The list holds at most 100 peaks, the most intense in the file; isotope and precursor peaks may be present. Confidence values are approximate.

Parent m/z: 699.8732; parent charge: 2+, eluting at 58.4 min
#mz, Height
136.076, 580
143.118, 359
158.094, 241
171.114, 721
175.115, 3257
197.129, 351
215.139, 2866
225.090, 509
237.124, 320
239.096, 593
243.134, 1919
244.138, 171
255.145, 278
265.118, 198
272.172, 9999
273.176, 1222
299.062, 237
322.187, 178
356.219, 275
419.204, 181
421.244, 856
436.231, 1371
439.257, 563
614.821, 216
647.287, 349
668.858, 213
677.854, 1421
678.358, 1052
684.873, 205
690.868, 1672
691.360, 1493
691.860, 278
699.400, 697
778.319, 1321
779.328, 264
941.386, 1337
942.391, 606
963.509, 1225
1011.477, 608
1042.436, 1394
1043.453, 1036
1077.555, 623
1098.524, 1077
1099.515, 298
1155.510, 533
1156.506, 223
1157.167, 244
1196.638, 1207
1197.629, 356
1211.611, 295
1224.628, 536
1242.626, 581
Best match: VALSGLTVAENFR + a sodium ion in place of a proton (+21.982 Da) (site open) [possible]
Precursor neutral mass: 1397.732 Da
Peak labels:
y2: 322.187
y3: 436.231
y11²⁺: 614.821
b2: 171.114
b10: 963.509
b11: 1077.555
b12: 1224.628
y1-NH3: 158.094
y3-NH3: 419.204
y9-NH3: 1011.477
y10-NH3: 1098.524
y11-NH3: 1211.611
a2: 143.118
a12: 1196.638
parent-H2O²⁺: 690.868
parent-NH3²⁺: 691.360
parent-NH3²⁺ isotope: 691.860

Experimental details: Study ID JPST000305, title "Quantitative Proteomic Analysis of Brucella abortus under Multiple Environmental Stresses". The sample was prepared from Brucella abortus. Conditions of this sample: strain: 104-M; material: cells. The protein sample was treated with trypsin for digestion. Instrument used: Q Exactive.